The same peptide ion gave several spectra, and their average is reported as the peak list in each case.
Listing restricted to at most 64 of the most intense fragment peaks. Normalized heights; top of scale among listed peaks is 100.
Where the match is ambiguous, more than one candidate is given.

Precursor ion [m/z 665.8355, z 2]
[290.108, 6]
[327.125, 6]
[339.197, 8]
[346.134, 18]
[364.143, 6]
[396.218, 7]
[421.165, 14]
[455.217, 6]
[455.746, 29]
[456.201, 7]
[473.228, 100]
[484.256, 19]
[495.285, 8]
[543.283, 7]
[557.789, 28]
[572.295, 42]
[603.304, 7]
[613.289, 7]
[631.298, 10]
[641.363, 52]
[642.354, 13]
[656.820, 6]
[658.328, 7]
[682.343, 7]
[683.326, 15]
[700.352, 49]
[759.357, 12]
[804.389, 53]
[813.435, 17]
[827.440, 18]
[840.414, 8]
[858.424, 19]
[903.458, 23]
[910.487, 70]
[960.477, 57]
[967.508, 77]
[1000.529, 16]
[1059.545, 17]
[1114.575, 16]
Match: DTFGPIQVPNDK (near certain)
PTMs: none
Calculated mass: 1329.6565 Da
Matched intensity: 69%
Order taken from the database: D1-T2, P9-K12
Annotated peaks: y_4 (473.228) | y_5 (572.295) | y_6 (700.352) | y_7 (813.435) | y_8 (910.487) | y_8 2+ (455.746) | y_9 (967.508) | y_9 2+ (484.256) | y_10 (1114.575) | y_10 2+ (557.789) | b_3 (364.143) | b_4 (421.165) | b_6 (631.298) | b_7 (759.357) | b_8 (858.424) | y_4-H2O (455.217) | y_4-NH3 (456.201) | y_6-H2O (682.343) | y_6-NH3 (683.326) | b_3-H2O (346.134) | b_6-H2O (613.289) | b_8-H2O (840.414) | a_6 (603.304) | p-H2O 2+ (656.820) | internal PND (327.125) | internal PIQ (339.197) | internal GPIQ (396.218)

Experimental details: Sample origin: Zea mays. Fragmentation mode: CID.